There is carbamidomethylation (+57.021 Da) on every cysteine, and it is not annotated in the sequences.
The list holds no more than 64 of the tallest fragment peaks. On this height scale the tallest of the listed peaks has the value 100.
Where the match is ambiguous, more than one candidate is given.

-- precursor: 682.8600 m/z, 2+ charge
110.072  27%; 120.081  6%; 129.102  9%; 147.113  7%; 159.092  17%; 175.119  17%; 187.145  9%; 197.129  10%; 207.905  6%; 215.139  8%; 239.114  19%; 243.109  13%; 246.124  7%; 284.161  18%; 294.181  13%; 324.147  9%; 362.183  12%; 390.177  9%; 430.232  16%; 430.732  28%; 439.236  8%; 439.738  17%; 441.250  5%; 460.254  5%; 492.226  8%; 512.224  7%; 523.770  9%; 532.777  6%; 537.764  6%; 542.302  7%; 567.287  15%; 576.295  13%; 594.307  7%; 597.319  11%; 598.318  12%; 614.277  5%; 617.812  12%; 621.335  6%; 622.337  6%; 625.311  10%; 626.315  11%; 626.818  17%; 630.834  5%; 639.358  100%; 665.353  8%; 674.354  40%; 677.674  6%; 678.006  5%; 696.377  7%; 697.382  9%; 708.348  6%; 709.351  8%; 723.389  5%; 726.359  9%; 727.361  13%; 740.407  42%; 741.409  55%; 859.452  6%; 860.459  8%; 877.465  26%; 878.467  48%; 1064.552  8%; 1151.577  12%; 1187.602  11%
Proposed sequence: ITSWHTPGGPGVR, probability 99%
Theoretical neutral mass: 1363.6997 Da
Intensity explained: 46%
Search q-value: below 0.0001
Fragment annotation: y1 at 175.12; y6 at 542.30; y7 at 639.36; y8 at 740.41; y9 at 877.47; y9^2 at 439.24; y12^2 at 626.32; b2 at 215.14; b5 at 625.31; b6 at 726.36; y7-17 at 622.34; y9-18 at 859.45; y9-18^2 at 430.23; b2-18 at 197.13; b3-18 at 284.16; b6-18 at 708.35; a2 at 187.15; a5 at 597.32; int. HT at 239.11; int. WH at 324.15; int. TSWH at 512.22; imm. H at 110.07; imm. W at 159.09; y12^2 iso1 at 626.82

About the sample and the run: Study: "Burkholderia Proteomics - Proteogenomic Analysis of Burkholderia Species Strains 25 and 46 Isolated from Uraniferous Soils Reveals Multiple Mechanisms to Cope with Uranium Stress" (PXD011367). The sample was obtained from Burkholderia sp. H5.7(2011). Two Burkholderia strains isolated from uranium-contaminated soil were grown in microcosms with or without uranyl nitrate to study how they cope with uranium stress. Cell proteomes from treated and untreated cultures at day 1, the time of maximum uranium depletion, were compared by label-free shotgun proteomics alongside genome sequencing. Experimental condition: strain: SRS-46; genome: SAMN08567954; material: cells; treatment: untreated (no uranium); dose: 0 µM uranium; time: 1 day; medium: 4 M medium with 0.04% yeast extract. Proteins were proteolysed with trypsin. For these measurements the instrument was Q Exactive.